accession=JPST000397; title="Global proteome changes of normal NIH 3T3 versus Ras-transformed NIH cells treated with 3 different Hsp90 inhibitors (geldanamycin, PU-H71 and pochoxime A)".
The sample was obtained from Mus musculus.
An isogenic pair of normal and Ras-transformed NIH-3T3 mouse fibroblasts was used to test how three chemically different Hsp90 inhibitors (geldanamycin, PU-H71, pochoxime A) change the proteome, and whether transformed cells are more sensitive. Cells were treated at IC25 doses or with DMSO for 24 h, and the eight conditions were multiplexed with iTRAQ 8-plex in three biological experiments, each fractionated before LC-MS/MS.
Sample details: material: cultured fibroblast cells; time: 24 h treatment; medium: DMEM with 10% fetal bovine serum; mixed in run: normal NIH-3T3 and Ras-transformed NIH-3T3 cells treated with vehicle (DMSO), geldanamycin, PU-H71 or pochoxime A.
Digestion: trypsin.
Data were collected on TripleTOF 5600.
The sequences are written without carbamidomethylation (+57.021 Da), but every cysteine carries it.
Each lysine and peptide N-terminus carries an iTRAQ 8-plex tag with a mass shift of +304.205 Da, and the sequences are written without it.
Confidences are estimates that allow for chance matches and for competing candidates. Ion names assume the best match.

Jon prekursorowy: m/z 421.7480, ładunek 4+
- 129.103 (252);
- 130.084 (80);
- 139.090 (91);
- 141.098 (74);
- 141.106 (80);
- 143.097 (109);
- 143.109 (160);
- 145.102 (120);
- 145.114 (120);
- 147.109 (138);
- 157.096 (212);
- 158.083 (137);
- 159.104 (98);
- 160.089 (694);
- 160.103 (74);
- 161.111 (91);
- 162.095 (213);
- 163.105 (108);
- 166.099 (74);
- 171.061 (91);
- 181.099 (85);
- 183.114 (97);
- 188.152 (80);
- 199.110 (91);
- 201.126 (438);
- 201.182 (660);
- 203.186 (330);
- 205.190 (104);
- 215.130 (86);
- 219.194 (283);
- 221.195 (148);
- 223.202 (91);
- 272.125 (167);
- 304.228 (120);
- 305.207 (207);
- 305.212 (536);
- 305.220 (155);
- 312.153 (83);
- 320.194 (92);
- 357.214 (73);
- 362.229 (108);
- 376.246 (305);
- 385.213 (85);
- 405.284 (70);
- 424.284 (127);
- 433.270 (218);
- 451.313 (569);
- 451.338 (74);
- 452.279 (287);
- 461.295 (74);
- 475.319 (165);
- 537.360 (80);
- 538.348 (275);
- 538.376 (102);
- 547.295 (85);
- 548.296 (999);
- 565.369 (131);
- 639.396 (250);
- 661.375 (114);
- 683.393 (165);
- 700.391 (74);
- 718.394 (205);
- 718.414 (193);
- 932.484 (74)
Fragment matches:
mz,ion
305.21,whole tag
320.19,y(3)²⁺
376.25,b(1)
405.28,a(2)
433.27,b(2)
451.31,y(1)
538.35,y(2)
548.30,b(3)
639.40,y(3)
661.38,b(4)
700.39,b(5)-H2O
718.39,b(5)
932.48,b(7)
Hits: {"AGDLGVDLTSK": "99%"}
Modifications: only the fixed ones
Elemental formula: C59[13C]14H126N18[15N]2O24
Precursor mass error: -2.1 ppm
Cleavages seen: 9 of 10
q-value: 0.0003
Protein match: Electron transfer flavoprotein subunit beta (Etfb, Q9DCW4)
Species: Mus musculus
Observed mass: 1682.963 Da
Residues the ladder does not order: V6-D7